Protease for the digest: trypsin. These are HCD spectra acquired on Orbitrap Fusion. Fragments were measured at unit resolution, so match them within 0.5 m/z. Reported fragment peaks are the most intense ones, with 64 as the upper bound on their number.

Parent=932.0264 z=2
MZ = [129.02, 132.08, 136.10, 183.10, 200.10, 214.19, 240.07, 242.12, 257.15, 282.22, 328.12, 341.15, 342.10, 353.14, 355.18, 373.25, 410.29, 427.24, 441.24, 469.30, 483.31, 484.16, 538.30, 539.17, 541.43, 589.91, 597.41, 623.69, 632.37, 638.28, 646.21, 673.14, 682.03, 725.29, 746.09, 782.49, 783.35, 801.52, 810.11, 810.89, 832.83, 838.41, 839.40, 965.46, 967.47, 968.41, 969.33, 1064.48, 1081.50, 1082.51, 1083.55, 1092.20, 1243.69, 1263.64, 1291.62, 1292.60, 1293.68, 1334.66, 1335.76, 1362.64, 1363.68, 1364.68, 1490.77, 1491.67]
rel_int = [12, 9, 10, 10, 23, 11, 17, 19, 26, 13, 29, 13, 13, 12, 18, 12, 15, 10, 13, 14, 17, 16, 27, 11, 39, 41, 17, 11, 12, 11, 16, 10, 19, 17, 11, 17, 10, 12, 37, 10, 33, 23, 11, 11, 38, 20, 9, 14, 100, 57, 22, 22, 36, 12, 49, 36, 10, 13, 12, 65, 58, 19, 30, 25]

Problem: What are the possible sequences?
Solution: RAIQQQIENPLAQQIL
Probability: 0.99
Other candidates: n/a

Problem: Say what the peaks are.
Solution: a_1 129.02, y_1 132.08, a_2 200.10, b_3 341.15, y_3-18 355.18, y_3 373.25, a_4 441.24, b_4 469.30, y_4-18 483.31, b_9^2 541.43, b_10^2 589.91, b_5 597.41, b_12^2 682.03, b_6 725.29, b_13^2 746.09, y_7 782.49, y_7 isotope 783.35, b_14^2 810.11, b_7 838.41, b_7 isotope 839.40, b_8 967.47, b_8 isotope 968.41, b_9-17 1064.48, b_9 1081.50, b_9 isotope 1082.51, a_11 1263.64, b_11 1291.62, b_11 isotope 1292.60, a_12 1334.66, b_12 1362.64, b_12 isotope 1363.68, b_13 1490.77, b_13 isotope 1491.67

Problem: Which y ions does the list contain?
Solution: y1, y3 and y7.